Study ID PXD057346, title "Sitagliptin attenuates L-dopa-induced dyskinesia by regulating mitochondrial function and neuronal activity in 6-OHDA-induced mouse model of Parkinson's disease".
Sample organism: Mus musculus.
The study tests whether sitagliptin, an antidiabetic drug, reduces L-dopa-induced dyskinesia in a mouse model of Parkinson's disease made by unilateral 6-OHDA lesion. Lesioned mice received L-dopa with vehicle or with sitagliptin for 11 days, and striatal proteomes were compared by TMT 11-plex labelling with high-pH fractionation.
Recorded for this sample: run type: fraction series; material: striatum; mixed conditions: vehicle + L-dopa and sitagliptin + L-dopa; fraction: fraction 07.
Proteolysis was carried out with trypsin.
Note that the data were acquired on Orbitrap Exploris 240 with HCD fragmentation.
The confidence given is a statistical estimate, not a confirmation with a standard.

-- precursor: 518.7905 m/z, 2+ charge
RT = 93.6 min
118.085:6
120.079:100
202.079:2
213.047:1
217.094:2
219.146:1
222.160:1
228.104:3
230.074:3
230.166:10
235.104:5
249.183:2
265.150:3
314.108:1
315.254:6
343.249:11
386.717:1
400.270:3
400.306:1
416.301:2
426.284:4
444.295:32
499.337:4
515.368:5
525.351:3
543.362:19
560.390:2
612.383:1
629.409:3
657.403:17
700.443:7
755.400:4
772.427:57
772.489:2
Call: [TMT6plex]-LTVNDFV
Confidence: secure, 99%
PTMs: a TMT 6/10/11-plex tag on the N-terminus
Molecular formula: C45[13C]4H78N9[15N]O14
Precursor mass error: -13.4 ppm
Cleavages seen: 6 of 6
Precursor neutral mass: 1035.566 Da
Marked peaks:
ion	m/z
imm. F	120.079
b5	772.427
b2	444.295
b3	543.362
b4	657.403
b1	343.249
cleaved tag	230.166
y1	118.085
a1	315.254
a3	515.368
b5-NH3	755.400
b2-H2O	426.284
b3-H2O	525.351
y2	265.150
a4	629.409
internal ND	230.074
a2	416.301
internal ND-CO	202.079